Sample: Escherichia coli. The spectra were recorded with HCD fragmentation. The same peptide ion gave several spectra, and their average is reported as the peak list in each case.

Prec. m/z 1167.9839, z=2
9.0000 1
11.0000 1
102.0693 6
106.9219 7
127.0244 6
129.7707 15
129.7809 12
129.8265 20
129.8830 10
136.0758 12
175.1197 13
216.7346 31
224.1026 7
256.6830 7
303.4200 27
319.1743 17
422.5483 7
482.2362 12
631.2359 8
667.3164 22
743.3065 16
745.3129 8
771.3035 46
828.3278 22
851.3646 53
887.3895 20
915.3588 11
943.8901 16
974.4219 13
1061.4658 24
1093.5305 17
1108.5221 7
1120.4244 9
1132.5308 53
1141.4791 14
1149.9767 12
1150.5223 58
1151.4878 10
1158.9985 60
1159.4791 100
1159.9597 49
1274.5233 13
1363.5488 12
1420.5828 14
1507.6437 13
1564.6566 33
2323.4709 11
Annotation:
mz,ion
175.1197,y1
319.1743,y3
482.2362,y4
667.3164,y6
887.3895,y8
974.4219,y9
1061.4658,y10
1420.5828,y14
1507.6437,y15
1564.6566,y16
851.3646,y17++
943.8901,y19++
771.3035,b7
828.3278,b8
915.3588,b9
1274.5233,b13
745.3129,y15-H2O++
743.3065,a7
1158.9985,precursor-H2O++
1159.4791,precursor-NH3++
136.0758,Y immonium
Peptide candidates: {"Q[-17.0265]SSYGQHGSGSSQSSGYGQYGSR": "99%"}
Mods: cyclisation to pyroglutamate on Q1 | Matched intensity: 56% | Cleavages seen: 12 of 22